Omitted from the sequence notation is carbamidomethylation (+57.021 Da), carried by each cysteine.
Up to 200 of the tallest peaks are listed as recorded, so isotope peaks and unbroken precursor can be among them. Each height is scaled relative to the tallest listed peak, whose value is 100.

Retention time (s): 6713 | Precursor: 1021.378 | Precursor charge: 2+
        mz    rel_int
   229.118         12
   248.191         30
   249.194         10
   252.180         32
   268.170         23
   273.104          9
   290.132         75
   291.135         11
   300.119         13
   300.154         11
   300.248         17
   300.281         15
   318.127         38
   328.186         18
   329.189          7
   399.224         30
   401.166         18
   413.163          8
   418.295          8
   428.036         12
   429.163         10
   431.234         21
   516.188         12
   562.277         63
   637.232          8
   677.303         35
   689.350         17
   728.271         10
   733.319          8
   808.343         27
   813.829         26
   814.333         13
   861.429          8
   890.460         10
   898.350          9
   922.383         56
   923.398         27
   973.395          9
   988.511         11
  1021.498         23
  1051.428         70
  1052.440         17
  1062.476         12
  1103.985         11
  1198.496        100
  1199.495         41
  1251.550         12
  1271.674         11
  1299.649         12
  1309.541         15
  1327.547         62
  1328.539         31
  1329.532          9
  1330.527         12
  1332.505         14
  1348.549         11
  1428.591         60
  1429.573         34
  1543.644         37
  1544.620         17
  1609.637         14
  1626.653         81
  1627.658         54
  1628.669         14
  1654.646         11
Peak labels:
- 268.17: y2
- 290.13: a2
- 291.14: a2 iso1
- 300.12: b2-H2O
- 318.13: b2
- 401.17: b3-H3PO4
- 431.23: y3
- 516.19: b4-H3PO4
- 562.28: y4
- 677.30: y5
- 808.34: y6
- 813.83: y13-H3PO4(2+)
- 814.33: y13-H3PO4(2+) iso1
- 922.38: y7
- 1051.43: y8
- 1052.44: y8 iso1
- 1198.50: y9
- 1199.50: y9 iso1
- 1309.54: y10-H2O
- 1327.55: y10
- 1328.54: y10 iso1
- 1329.53: y10 iso2
- 1330.53: y10 iso3
- 1428.59: y11
- 1626.65: y13-H3PO4
- 1627.66: y13-H3PO4 iso1
- 1628.67: y13-H3PO4 iso2
Shortlist:
#1 MWT[Phospho]DTEFENMDMYSR[Label:13C(6)] - near certain
Formula: C77[13C]6H119N20O32PS3
Theoretical neutral mass: 2040.7400 Da
Intensity explained: 64%
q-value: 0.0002
Residues the ladder does not order: M1-W2, T3-D4, S14-R15

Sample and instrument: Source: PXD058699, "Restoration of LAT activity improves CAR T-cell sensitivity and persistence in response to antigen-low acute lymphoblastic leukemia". Sample from Homo sapiens. Sample details: strain: Jurkat (CD22BBz CAR clone) co-incubated with NALM6; material: cells; time: 15 min co-incubation; extract: phosphopeptides (TiO2 and Fe-NTA enrichment); fraction: high pH fraction 5. The sample was digested using trypsin. Which instrument and fragmentation? Q Exactive HF-X and HCD.